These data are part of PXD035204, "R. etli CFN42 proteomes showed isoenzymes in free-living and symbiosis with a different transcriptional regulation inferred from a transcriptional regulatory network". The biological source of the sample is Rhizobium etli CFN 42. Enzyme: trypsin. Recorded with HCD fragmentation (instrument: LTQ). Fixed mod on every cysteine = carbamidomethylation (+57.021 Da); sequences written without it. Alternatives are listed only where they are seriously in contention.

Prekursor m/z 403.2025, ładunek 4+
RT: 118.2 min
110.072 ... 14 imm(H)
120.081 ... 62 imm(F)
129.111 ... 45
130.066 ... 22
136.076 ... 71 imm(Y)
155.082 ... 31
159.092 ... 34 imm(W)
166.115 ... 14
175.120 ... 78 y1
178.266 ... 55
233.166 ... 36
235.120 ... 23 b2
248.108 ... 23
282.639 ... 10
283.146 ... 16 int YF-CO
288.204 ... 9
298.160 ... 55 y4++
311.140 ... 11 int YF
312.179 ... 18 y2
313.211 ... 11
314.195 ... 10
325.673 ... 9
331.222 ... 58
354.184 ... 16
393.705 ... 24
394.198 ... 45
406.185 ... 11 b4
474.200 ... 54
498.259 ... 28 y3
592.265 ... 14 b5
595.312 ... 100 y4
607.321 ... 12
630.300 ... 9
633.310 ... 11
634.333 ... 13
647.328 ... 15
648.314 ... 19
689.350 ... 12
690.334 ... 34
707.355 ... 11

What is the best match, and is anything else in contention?
PHGNWYFLPWHR
Confidence: 99%

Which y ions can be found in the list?
y1, y2, y3 and y4.